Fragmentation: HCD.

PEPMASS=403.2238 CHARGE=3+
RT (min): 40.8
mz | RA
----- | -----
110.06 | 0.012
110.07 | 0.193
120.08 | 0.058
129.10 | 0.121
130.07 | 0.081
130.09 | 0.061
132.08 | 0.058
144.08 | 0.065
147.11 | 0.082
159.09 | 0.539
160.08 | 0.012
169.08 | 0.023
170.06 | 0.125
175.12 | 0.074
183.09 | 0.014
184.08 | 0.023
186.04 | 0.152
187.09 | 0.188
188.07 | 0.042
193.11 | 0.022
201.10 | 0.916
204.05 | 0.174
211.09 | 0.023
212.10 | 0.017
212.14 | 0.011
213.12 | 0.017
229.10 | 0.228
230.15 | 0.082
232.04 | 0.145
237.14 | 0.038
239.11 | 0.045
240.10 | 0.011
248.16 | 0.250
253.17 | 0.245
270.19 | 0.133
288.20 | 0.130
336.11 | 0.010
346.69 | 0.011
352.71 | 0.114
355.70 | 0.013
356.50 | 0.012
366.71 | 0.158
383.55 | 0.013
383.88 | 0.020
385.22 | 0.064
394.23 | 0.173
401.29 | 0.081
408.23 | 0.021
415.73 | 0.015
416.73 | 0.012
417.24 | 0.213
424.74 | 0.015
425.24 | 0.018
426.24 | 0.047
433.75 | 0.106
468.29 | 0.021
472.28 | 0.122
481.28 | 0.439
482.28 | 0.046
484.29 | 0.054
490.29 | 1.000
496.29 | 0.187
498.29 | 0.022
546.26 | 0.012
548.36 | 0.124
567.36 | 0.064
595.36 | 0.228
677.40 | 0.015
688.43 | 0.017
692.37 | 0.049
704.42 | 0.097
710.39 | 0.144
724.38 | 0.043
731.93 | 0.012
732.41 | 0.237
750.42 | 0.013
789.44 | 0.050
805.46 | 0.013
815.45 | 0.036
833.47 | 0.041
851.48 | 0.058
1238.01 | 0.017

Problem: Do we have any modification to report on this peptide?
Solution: Yes, it has acetylation on the N-terminus.

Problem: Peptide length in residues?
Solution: The peptide is 9 residues long.

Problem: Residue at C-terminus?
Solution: K, that is, lysine.

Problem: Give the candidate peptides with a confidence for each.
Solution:
#1 [Acetyl]-WLRPEVHTK [firm]

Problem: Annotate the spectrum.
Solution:
ion	m/z
imm(H)	110.07
y1-H2O	129.10
y1-NH3	130.09
y1	147.11
imm(W)	159.09
y3++	193.11
a1	201.10
b1	229.10
y2-H2O	230.15
internal VH	237.14
internal HT	239.11
y2	248.16
internal LR	270.19
y6++	355.70
y3	385.22
y7-H2O++	424.74
y7++	433.75
y8-H2O++	481.28
y4	484.29
y8++	490.29
internal LRPE	496.29
b3	498.29
y6-H2O	692.37
y6	710.39
b5	724.38